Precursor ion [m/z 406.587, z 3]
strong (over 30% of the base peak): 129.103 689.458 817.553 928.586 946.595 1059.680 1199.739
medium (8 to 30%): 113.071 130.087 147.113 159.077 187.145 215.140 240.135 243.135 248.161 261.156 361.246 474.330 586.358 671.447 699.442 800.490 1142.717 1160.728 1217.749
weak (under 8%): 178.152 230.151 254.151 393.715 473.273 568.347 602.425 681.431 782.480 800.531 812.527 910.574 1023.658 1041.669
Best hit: GTIEKSKLITK (high)
PTMs: none
Molecular formula: C54H100N14O17
Source protein: Neurobeachin-like protein 1 (NBEAL1, Q6ZS30)
Residues: 754-764
Neutral mass: 1216.739 Da
Order not shown by the fragments: none
Annotation: y1-H2O (129.103), y1-NH3 (130.087), y1 (147.113), b2 (159.077), internal-TI-CO (187.145), internal-TI (215.140), y2-H2O (230.151), internal-IE (243.135), y2 (248.161), b3-H2O (254.151), y3 (361.246), internal-EKSK (473.273), y4 (474.330), y5 (602.425), y6-H2O (671.447), y6 (689.458), y7-NH3 (800.531), y7 (817.553), y8-H2O (928.586), y8 (946.595), y9-H2O (1041.669), y9 (1059.680), y10-H2O (1142.717), y10 (1160.728), precursor (1217.749)

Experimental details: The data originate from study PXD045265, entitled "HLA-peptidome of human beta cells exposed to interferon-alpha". The sample under study is from Homo sapiens. Experimental condition: strain: ECN90 beta-cell line; material: pancreatic beta cells; treatment: interferon-alpha; fraction: even HPLC fractions pool. Protease treatment was omitted before the peptides were measured. MS/MS acquired on Q Exactive HF.